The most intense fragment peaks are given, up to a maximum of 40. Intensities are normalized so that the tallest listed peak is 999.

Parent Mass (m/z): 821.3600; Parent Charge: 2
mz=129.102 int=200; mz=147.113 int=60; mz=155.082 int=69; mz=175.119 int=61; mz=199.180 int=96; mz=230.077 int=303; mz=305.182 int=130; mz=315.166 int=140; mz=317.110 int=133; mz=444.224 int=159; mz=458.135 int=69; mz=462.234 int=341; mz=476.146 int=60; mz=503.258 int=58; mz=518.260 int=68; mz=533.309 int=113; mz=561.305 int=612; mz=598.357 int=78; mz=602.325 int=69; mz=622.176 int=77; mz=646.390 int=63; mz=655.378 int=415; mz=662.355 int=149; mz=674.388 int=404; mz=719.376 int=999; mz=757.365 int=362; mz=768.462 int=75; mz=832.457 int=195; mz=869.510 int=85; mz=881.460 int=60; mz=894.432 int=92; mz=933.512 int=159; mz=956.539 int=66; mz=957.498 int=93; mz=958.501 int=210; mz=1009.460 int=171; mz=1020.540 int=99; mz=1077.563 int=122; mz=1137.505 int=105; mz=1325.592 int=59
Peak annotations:
129.10 y1-H2O+
147.11 y1+
230.08 b2+
305.18 y3+
317.11 b3+
598.36 y6-CH4SO+
622.18 b6+
655.38 y7-CH4SO+
662.36 y6+
719.38 y7+
768.46 y8-CH4SO+
832.46 y8+
869.51 y9-CH4SO+
933.51 y9+
956.54 y10-CH4SO+
1020.54 y10+
1077.56 y11+
Peptide call: NDSPC[+47.9847]GSTIGPM[+15.9949]LSAK 85% / another sequence or form 15%
PTMs: trioxidation on C5 and oxidation on M12
Matched intensity: 49%
Backbone bonds with an ion: 10 of 15
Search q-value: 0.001
Precursor neutral mass: 1640.705 Da
Residues whose order the peaks leave open: N1-D2, P4-C5, P11-L13, S14-A15

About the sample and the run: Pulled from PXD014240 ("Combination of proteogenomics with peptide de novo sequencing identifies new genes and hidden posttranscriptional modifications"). Sample origin: Sordaria macrospora. The sample: strain: R19027 (wild type); genotype: wild type; genome: PRJNA391581; material: mycelium; time: 7 days; medium: BMM liquid medium; method: trypsin digestion, pH 8. The protease here was trypsin.